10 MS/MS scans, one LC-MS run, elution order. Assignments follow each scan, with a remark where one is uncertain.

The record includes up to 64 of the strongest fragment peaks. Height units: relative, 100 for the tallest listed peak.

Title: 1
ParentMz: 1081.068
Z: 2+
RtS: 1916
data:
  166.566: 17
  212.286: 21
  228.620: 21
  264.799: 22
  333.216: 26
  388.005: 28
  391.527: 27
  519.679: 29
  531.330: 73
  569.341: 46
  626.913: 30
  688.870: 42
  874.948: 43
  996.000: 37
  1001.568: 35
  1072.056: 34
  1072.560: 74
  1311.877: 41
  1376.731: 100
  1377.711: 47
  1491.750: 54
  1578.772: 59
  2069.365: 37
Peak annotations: y4 at 531.33; y8 at 1001.57; y11 at 1376.73; y11^2 at 688.87; y12 at 1491.75; y13 at 1578.77; y15^2 at 874.95; y17^2 at 996.00; p-H2O^2 at 1072.06; p-NH3^2 at 1072.56
Peptide call: AVIEGLSN[Deamidated]NFNNKLDKEVR
Reliability: 0.75
Competing matches: AVIEGLSNNFN[Deamidated]NKLDKEVR [0.10]

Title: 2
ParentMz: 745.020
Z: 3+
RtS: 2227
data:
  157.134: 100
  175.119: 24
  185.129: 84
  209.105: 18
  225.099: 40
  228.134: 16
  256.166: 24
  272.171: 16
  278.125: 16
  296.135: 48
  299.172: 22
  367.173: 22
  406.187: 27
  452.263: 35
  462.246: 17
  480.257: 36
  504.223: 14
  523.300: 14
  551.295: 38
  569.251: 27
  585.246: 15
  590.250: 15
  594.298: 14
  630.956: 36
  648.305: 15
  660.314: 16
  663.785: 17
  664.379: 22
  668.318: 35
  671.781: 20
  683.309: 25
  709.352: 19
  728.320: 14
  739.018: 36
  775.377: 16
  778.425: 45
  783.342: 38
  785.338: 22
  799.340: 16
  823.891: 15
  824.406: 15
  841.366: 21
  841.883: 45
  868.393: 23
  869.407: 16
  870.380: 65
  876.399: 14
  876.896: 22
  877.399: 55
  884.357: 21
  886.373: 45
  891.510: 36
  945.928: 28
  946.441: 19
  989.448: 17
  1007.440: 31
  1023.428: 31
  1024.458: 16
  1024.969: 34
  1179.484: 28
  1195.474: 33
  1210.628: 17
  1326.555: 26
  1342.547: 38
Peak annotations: y1 at 175.12; y3 at 406.19; y4 at 569.25; y5 at 668.32; y6 at 783.34; y7 at 870.38; y8 at 1023.43; y10 at 1195.47; y11 at 1342.55; y11^2 at 671.78; y12^2 at 728.32; y13^2 at 785.34; y14^2 at 841.88; y15^2 at 877.40; y16^2 at 945.93; y17^2 at 989.45; y18^2 at 1024.97; b2 at 185.13; b3 at 256.17; b5 at 480.26; b6 at 551.30; b7 at 664.38; b8 at 778.43; b9 at 891.51; b12 at 1210.63; y15-H2O^2 at 868.39; b5-H2O at 462.25; b16-H2O^2 at 823.89; a2 at 157.13; a5 at 452.26; a6 at 523.30; p-H2O^3 at 739.02; int HA at 209.11; int SH at 225.10; int LN at 228.13; int ASH-H2O at 278.13; int ASH at 296.14; int ALN at 299.17; int ASHA at 367.17
Peptide call: AIASHALNIFGDH[Oxidation]SDVYAC[Carbamidomethyl]R
Reliability: 0.40

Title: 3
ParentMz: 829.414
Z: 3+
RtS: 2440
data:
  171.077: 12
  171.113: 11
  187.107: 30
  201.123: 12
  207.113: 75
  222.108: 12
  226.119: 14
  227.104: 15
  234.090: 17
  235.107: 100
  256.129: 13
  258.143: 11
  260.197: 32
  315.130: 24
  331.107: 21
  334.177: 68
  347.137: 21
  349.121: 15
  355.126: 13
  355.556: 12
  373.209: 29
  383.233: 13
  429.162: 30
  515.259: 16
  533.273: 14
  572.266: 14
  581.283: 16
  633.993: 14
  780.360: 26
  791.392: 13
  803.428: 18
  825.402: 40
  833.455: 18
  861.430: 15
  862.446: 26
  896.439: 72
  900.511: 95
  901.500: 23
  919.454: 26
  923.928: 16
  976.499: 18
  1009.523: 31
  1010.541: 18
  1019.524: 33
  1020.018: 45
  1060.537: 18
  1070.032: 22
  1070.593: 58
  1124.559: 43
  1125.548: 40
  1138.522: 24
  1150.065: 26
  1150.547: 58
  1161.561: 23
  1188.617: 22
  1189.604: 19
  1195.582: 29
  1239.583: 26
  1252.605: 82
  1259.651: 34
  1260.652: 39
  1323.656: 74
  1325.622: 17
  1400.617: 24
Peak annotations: y2 at 260.20; y8 at 900.51; y10 at 1070.59; y15^2 at 862.45; y16^2 at 919.45; y18^2 at 1019.52; y19^2 at 1070.03; y20^2 at 1150.07; b2 at 187.11; b3 at 347.14; b21-NH3^2 at 1161.56; int PSED at 429.16; y18^2 13C at 1020.02
Peptide call: SVC[Carbamidomethyl]TSINEQVC[Carbamidomethyl]HGIPSEDIVLK selected as M+1
Reliability: 0.90
Bond coverage: 8 of 21

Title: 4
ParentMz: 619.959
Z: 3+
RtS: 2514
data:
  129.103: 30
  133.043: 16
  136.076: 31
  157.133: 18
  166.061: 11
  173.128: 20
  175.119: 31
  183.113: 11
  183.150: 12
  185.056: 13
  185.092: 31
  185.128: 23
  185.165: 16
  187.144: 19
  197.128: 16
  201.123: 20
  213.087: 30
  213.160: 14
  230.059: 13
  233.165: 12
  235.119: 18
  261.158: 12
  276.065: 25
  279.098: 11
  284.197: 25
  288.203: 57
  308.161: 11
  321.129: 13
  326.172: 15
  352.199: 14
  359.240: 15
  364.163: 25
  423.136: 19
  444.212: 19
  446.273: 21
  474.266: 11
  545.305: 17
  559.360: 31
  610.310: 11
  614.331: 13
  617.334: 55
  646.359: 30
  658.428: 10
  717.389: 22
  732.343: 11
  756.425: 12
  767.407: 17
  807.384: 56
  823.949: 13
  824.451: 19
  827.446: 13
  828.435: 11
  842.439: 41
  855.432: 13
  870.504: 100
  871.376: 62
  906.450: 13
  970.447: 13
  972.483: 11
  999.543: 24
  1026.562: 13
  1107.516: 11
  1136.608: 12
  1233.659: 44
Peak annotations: y7 at 871.38; y8 at 970.45; y9 at 1107.52; b2 at 276.07; b3 at 423.14; b7^2 at 444.21; y1-H2O at 129.10; y7-CH4SO at 807.38; b6-H2O at 732.34; a1 at 133.04; imm. Y at 136.08
Peptide call: C[Carbamidomethyl]DFLTIHVPYM[Oxidation]ESTK selected as M+1
Reliability: 0.65

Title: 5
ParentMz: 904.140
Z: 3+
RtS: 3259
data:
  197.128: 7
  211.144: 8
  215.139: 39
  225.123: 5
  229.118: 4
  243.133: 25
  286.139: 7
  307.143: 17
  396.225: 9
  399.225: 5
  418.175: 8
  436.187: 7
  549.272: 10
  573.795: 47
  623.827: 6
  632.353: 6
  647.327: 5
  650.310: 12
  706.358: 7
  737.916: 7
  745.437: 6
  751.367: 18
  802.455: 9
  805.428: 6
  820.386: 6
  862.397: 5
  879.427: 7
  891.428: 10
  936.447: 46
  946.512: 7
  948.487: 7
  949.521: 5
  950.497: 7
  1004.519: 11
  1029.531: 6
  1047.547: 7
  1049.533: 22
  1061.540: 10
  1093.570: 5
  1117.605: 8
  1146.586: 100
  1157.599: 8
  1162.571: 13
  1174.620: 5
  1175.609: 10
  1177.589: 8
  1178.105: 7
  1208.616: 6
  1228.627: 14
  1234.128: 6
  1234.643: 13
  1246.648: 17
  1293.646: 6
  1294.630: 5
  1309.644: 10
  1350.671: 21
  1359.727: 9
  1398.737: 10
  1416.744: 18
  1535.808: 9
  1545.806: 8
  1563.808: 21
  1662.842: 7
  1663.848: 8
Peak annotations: y2 at 307.14; y3 at 436.19; y4 at 549.27; y5 at 650.31; y6 at 751.37; y7 at 879.43; y8 at 936.45; y9 at 1049.53; y10 at 1146.59; y10^2 at 573.80; y11 at 1293.65; y11^2 at 647.33; y12 at 1350.67; y16 at 1662.84; y23^2 at 1177.59; y24^2 at 1234.13; b2 at 243.13; b9 at 948.49; b10 at 1047.55; b12 at 1175.61; b13 at 1246.65; b13^2 at 623.83; b14 at 1359.73; b15 at 1416.74; b16 at 1563.81; y3-H2O at 418.18; y7-NH3 at 862.40; b2-H2O at 225.12; b10-H2O at 1029.53; b12-H2O at 1157.60; b13-H2O at 1228.63; b15-H2O at 1398.74; b16-H2O at 1545.81; a2 at 215.14; int PV at 197.13; int PL at 211.14; int LD at 229.12; int LDG at 286.14; int PLGQ at 396.23; int LLDG at 399.23; y16 13C at 1663.85
Peptide call: ELLDGSPVHVGAAIGFPLGQTTLEC[Carbamidomethyl]K selected as M+1
Reliability: 0.99
Bond coverage: 17 of 25

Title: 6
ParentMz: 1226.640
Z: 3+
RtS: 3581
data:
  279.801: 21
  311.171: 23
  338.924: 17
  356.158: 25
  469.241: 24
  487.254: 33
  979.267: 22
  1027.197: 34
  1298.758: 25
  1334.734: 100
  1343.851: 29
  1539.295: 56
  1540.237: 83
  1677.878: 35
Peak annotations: y11 at 1334.73; y14 at 1677.88; y27^2 at 1539.30; b5 at 487.25; b3-H2O at 311.17; b5-H2O at 469.24
Peptide call: ITNSALPSQIQGEEASM[Oxidation]IITEIPDTTKIEIVYR selected as M+1
Reliability: 0.50
Competing matches: ITNSALP[Oxidation]SQIQGEEASMIITEIPDTTKIEIVYR selected as M+1 [0.05]

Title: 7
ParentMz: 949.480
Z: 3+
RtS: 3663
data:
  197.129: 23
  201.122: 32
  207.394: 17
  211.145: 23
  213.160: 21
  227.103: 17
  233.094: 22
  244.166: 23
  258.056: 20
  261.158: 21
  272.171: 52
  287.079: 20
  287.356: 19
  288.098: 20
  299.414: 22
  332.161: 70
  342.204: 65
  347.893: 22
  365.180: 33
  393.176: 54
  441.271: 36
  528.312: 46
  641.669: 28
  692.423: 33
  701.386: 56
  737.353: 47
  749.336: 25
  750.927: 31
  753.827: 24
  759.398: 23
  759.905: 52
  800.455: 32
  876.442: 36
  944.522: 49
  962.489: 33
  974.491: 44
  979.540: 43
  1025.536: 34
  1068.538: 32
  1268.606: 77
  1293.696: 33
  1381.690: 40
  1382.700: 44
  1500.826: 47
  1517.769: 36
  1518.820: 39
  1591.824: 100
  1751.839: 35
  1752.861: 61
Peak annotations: y2 at 272.17; y6 at 692.42; y11 at 1268.61; y12 at 1381.69; y14 at 1591.82; y15 at 1751.84; y15^2 at 876.44; b4 at 393.18; a4 at 365.18; y12 13C at 1382.70
Peptide call: TSGFIGTM[Oxidation]LGIC[Carbamidomethyl]PLLNMDSEGHLIPR selected as M+1
Reliability: 0.90
Bond coverage: 7 of 25

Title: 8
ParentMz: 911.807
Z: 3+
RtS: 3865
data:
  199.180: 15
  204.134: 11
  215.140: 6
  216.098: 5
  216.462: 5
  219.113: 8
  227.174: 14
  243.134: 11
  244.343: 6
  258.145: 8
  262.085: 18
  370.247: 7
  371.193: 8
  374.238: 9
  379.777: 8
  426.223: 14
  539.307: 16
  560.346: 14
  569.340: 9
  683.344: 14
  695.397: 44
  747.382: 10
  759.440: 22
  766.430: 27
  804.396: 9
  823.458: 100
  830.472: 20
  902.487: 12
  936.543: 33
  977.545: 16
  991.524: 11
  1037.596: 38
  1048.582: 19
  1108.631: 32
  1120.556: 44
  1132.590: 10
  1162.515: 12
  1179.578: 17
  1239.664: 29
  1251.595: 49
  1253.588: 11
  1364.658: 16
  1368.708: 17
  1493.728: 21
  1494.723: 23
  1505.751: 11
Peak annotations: y3 at 426.22; y4 at 539.31; y6 at 695.40; y7 at 766.43; y8 at 823.46; y9 at 936.54; y10 at 1037.60; y11 at 1108.63; y12 at 1239.66; y13 at 1368.71; b3 at 370.25; b8 at 991.52; b9 at 1120.56; b10 at 1251.60; b12 at 1493.73; int IT at 215.14; int EI at 243.13; int LQE at 371.19; b12 13C at 1494.72
Peptide call: KLQEITYDEMLEMATLGAGVLHNR selected as M+1
Reliability: 0.90
Bond coverage: 14 of 23

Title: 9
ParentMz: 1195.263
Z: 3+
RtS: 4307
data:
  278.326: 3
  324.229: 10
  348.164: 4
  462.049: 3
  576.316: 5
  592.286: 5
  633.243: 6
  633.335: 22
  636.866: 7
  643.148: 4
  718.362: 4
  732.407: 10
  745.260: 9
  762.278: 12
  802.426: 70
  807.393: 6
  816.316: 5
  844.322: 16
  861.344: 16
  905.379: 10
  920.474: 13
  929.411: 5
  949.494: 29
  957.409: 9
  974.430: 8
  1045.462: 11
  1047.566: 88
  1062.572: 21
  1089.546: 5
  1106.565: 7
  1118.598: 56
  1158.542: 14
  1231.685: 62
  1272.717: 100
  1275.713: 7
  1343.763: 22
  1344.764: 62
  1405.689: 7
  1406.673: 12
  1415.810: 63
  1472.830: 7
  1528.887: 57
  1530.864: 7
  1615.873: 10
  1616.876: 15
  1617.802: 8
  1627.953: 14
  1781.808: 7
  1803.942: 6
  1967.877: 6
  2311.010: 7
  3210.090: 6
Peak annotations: y5 at 592.29; y7 at 802.43; y8 at 949.49; y9 at 1062.57; y11 at 1272.72; y11^2 at 636.87; y12 at 1343.76; y15 at 1615.87; b7 at 807.39; b8 at 920.47; b9 at 1106.57; b12 at 1406.67; b15 at 1781.81; b16 at 1967.88; b20 at 2311.01; b9-NH3 at 1089.55; int PIL at 324.23; y12 13C at 1344.76; y15 13C at 1616.88
Peptide call: DKTGLEYLWQGN[Deamidated]PDYWSGQAPILFPIC[Carbamidomethyl]GSLR selected as M+1
Reliability: 0.50
Competing matches: DKTGLEYLWQGNPDYWSGQAPILFPIC[Carbamidomethyl]GSLR selected as M+2 [0.30]; DKTGLEYLWQ[Deamidated]GNPDYWSGQAPILFPIC[Carbamidomethyl]GSLR selected as M+1 [0.10]

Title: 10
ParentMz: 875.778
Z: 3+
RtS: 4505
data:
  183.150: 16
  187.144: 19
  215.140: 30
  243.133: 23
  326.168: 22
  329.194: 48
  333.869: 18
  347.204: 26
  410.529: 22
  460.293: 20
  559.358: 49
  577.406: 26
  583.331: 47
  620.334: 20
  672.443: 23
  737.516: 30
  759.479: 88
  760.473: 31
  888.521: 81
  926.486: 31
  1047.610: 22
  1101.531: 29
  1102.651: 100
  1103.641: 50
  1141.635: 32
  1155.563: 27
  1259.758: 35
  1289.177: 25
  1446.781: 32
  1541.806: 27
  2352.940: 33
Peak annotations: y3 at 347.20; y4 at 460.29; y5 at 559.36; y6 at 672.44; y7 at 759.48; y8 at 888.52; y10 at 1102.65; y3-H2O at 329.19; int TL-CO at 187.14; int TL at 215.14; int EL at 243.13
Peptide call: GLSFDEAM[Oxidation]EELQGVTLESIVIATR selected as M+1
Reliability: 0.90
Bond coverage: 7 of 23

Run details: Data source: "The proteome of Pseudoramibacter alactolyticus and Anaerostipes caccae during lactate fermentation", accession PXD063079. The study's record names Anaerostipes caccae and Pseudoramibacter alactolyticus. Mid-exponential cell pellets lysed by bead beating in deoxycholate/B-PER, TCA precipitation, reduction/alkylation, trypsin digestion, C18 tip cleanup; label-free nanoLC-MS/MS on Q Exactive, C18, positive mode, Top10 DDA. Recorded for this sample: material: cells; time: mid-exponential phase. The sample was digested using trypsin. Fragmentation: HCD; instrument: Q Exactive.